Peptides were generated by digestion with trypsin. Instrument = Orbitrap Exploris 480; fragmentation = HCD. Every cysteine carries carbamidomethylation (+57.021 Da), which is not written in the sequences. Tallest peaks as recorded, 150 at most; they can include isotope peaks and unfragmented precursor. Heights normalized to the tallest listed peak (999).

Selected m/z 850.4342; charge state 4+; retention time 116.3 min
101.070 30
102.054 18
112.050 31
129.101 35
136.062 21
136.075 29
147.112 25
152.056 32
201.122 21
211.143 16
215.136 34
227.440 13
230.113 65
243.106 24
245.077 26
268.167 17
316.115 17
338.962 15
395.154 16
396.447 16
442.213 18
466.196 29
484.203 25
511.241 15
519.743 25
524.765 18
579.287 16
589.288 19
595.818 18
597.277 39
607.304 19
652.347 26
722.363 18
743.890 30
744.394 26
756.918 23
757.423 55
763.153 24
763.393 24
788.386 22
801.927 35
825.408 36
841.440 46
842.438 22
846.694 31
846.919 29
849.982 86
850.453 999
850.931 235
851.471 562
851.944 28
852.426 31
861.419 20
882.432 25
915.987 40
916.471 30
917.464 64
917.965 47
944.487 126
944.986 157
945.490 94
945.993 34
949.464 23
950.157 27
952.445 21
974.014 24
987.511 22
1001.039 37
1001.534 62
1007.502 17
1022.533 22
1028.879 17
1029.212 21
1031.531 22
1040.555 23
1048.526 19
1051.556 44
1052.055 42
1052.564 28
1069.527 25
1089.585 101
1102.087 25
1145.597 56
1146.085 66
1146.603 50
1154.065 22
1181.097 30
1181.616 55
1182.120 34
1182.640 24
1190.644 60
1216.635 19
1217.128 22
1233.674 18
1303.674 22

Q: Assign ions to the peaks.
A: {"147.11": "y1 +K", "1048.53": "y9", "524.77": "y9^2", "652.35": "y12^2 +AAL", "801.93": "y15^2 +DAL", "915.99": "y17^2 +DI", "944.49": "y18^2 +G", "1001.04": "y19^2 +L", "1051.56": "y20^2 +T", "1102.09": "y21^2 +T", "1145.60": "y22^2 +S", "1181.10": "y23^2 +A", "1216.64": "y24^2 +A", "245.08": "b2 +ED", "316.12": "b3 +A", "484.20": "b5 +PA", "597.28": "b6 +I", "129.10": "y1-H2O", "1031.53": "y9-NH3", "395.15": "b4-H2O", "466.20": "b5-H2O", "579.29": "b6-H2O", "102.05": "a1", "230.11": "AAS internal", "101.07": "imm. Q", "944.99": "y18^2 iso1", "945.49": "y18^2 iso2", "945.99": "y18^2 iso3", "1001.53": "y19^2 iso1", "1052.06": "y20^2 iso1", "1052.56": "y20^2 iso2", "1217.13": "y24^2 iso1"}

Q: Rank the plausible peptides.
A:
1. EDAPAIQNQAASTTLGDIDALAALKEQMEAGKK (secure)

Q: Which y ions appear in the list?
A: y1, y9, y12, y15, y17, y18, y19, y20, y21, y22, y23 and y24.